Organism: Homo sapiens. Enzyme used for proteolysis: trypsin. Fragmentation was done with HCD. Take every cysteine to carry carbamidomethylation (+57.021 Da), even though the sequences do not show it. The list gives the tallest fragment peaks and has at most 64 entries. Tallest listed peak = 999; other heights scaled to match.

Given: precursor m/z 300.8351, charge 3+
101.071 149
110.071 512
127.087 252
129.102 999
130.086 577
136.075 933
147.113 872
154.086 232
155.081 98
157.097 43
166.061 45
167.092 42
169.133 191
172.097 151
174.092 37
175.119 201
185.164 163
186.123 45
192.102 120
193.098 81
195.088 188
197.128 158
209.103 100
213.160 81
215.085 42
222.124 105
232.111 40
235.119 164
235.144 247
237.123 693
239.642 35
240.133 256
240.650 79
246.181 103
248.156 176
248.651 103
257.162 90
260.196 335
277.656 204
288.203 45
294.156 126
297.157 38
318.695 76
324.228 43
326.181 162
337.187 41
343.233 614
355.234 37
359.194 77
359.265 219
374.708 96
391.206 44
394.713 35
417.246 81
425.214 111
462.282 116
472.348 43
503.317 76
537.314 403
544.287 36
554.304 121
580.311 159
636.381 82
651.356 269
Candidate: TYVGHPVK
Estimated confidence: 99%
Alternative assignments: none
PTMs: none; Elemental formula: C42H65N11O11; Mass error: -3.4 ppm; Protein: Protocadherin Fat 1 (FAT1, Q14517)
Ions assigned: H immonium at 110.071, y1-H2O at 129.102, y1-NH3 at 130.086, Y immonium at 136.075, y1 at 147.113, internal-VG at 157.097, internal-GH-CO at 167.092, internal-PV-CO at 169.133, internal-GH at 195.088, internal-PV at 197.128, internal-HP at 235.119, a2 at 237.123, y4^2 at 240.650, y2 at 246.181, internal-VGH at 294.156, y6^2 at 318.695, y3 at 343.233, internal-VGHP at 391.206, y4-H2O at 462.282, y5 at 537.314, y6 at 636.381